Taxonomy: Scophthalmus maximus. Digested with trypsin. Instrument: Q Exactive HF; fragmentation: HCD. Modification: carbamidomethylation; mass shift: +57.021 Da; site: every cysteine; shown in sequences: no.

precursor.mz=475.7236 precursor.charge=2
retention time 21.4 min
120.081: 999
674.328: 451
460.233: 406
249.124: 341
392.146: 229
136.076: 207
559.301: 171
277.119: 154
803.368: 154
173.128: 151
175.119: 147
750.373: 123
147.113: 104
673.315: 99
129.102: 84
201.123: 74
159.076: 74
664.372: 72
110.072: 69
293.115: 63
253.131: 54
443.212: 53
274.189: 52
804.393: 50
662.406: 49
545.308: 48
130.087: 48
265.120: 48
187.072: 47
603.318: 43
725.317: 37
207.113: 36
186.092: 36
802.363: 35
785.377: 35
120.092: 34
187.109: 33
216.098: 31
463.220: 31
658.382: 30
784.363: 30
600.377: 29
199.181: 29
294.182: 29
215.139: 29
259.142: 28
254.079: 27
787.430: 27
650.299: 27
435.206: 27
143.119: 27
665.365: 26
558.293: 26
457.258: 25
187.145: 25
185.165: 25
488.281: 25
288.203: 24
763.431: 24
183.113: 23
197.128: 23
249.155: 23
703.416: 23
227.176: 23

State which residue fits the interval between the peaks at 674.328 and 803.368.
The gap equals 129.040 and corresponds to glutamate (E), which has a residue mass of 129.043.

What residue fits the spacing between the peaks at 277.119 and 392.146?
A difference of 115.027 is observed; it matches aspartate (D), residue mass 115.027.

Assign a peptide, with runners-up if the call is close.
FEDVPGMR
Probability correct: 99%

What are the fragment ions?
120.08 imm F
674.33 y6
460.23 y4
249.12 a2
392.15 b3
559.30 y5
277.12 b2
803.37 y7
175.12 y1
443.21 y4-NH3
197.13 internal VP